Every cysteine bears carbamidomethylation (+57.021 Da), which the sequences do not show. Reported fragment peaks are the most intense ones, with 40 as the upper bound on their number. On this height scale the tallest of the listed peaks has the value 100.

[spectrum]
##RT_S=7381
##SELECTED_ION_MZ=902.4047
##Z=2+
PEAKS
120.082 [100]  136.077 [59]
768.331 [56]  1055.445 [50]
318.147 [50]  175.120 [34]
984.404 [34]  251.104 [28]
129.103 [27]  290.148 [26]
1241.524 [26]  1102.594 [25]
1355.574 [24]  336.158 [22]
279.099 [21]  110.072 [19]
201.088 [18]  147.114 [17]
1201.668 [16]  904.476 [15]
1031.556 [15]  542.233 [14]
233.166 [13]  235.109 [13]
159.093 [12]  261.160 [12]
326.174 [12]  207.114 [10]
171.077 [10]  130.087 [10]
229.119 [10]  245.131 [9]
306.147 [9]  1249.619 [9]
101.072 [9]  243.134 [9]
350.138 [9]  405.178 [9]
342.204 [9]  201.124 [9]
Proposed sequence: STFLNWASEPEHDDR
Confidence in the match: near certain
Other candidates: none in contention
Elemental formula: C78H110N22O28
Theoretical neutral mass: 1802.7860 Da
Share of listed intensity explained: 58%
Cleavages seen: 10 of 14
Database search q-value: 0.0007
From protein: Cytochrome b-c1 complex catalytic subunit, mitochondrial (CYT1, A0A1D8PHA3)
Location: 233-247
Taxon: Candida albicans
Observed mass: 1802.795 Da
Specificity: one end was not made by the enzyme
Assigned peaks: imm. H (110.07); imm. F (120.08); imm. W (159.09); b(2)-H2O (171.08); y(1) (175.12); FL-CO internal (233.17); FL internal (261.16); y(2) (290.15); b(3)-H2O (318.15); b(3) (336.16); y(3) (405.18); y(4) (542.23); y(6) (768.33); y(8) (984.40); y(9) (1055.45); y(10) (1241.52); y(11) (1355.57)

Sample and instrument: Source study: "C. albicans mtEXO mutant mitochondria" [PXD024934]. Species of origin: Candida albicans. Conditions of this sample: material: isolated mitochondria; extract: FASP trypsin digest. The sample was digested using trypsin. These are HCD spectra acquired on LTQ Orbitrap Elite.